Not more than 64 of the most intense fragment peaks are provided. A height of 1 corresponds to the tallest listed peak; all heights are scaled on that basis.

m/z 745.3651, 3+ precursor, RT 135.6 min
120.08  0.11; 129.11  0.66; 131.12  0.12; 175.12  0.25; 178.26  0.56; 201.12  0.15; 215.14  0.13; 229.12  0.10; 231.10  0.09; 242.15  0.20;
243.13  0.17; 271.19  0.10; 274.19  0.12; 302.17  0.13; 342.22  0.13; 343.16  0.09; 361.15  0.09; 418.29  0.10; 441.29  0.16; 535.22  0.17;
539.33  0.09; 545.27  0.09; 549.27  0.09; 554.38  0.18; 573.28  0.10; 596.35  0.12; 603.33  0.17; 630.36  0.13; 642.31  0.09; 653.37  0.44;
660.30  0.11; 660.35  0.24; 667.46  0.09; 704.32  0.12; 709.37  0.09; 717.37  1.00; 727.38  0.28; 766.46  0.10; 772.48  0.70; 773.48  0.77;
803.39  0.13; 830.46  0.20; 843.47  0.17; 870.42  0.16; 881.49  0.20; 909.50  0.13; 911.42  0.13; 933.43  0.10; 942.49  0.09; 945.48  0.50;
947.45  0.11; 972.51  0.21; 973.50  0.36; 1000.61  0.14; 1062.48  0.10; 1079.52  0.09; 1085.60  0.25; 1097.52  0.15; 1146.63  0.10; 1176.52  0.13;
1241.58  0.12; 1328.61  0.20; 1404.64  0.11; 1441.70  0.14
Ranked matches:
  AAGGDYPTTVENIDIGGPAM[Oxidation]IR (90%)
Mods: oxidation on M20
Formula: C95H152N26O34S
Theoretical neutral mass: 2233.0685 Da
Precursor error: +2.2 ppm
Cleavages seen: 10 of 21
Protein: Bifunctional purine biosynthesis protein PurH (purH, Q2K2T6)
Residues whose order the peaks leave open: A1-Y6, P7-V10, P18-I21
Explained peaks: y1 +R (175.12), y5 (603.33), y5++ (302.17), y6 +G (660.35), y7 +G (717.37), y8 +I (830.46), y9 +D (945.48), b6 (535.22), b10 (933.43), b11 +E (1062.48), b12 +N (1176.52), b14 +ID (1404.64), y5-CH4SO (539.33), y6-CH4SO (596.35), y7-CH4SO (653.37), y8-CH4SO (766.46), y9-CH4SO (881.49), int(VEN) (343.16), int(PTTVEN) (642.31)

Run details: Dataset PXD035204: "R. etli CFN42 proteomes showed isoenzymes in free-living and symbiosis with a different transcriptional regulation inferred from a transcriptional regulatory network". In terms of species, the sample is from Rhizobium etli CFN 42. Experimental condition: strain: CFN42; material: free-living cells; setting: free-living culture; time: 6 h growth; medium: minimal medium with ammonium chloride and succinate. Proteolysis was carried out with trypsin. MS instrument: LTQ | fragmentation: HCD.